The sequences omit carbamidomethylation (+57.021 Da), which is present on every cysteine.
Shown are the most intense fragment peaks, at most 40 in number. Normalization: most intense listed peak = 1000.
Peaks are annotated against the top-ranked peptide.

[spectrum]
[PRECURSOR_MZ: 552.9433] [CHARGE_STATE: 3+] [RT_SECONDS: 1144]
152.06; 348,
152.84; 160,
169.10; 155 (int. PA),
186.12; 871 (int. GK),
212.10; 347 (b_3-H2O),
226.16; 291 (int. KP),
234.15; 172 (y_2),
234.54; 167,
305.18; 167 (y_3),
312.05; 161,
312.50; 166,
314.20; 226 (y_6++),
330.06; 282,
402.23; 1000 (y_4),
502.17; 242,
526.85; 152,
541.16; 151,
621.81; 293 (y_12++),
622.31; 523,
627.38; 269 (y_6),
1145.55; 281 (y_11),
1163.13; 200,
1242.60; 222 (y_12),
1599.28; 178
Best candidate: GTAGKPDSSDNPKPASK (prob. 90%)
PTMs: none; Calculated mass: 1655.8115 Da; Intensity explained: 61%; Protein: C-terminal processing peptidase (ctpA, Q1LRU0); Protein positions: 483-499; Organism: Cupriavidus metallidurans; Stretches of unproven order: G1-K5, D7-N11, P12-K13, S16-K17

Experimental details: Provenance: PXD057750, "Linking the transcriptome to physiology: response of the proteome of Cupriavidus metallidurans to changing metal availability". The biological source of the sample is Cupriavidus metallidurans CH34. Sample details: medium: Tris-buffered mineral salt medium with sodium gluconate. The proteins were cleaved with trypsin. MS/MS on Orbitrap Exploris 480, fragmentation by HCD.